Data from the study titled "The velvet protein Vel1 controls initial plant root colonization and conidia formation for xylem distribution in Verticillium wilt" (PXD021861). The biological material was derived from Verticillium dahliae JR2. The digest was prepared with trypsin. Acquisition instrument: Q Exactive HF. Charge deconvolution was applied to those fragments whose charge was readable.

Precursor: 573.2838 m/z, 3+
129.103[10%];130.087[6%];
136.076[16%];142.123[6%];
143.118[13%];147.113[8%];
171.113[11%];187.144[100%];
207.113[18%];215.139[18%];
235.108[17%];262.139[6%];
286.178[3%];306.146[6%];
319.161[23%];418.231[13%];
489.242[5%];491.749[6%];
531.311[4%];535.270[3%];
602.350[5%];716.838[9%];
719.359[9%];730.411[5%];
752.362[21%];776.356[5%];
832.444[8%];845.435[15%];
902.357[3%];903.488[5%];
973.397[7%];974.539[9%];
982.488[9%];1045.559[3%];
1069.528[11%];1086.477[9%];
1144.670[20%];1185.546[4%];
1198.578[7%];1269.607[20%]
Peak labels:
| m/z | ion |
|---|---|
| 147.113 | y1 |
| 262.139 | y2 |
| 319.161 | y3 |
| 418.231 | y4 |
| 531.311 | y5 |
| 602.350 | y6 |
| 730.411 | y7 |
| 845.435 | y8 |
| 982.488 | y9 |
| 491.749 | y9²⁺ |
| 1069.528 | y10 |
| 535.270 | y10²⁺ |
| 1198.578 | y11 |
| 1269.607 | y12 |
| 716.838 | y13²⁺ |
| 752.362 | y14²⁺ |
| 215.139 | b2 |
| 286.178 | b3 |
| 129.103 | y1-H2O |
| 130.087 | y1-NH3 |
| 187.144 | a2 |
| 207.113 | AY-CO internal |
| 235.108 | AY internal |
| 306.146 | AYA internal |
| 136.076 | Imm-Y |
Peptide: TIAYAESHDQALVGDK, 0.99
Modified residues: none | Formula: C74H116N20O27 | Share of listed intensity explained: 75% | Bond coverage: 14 of 15 | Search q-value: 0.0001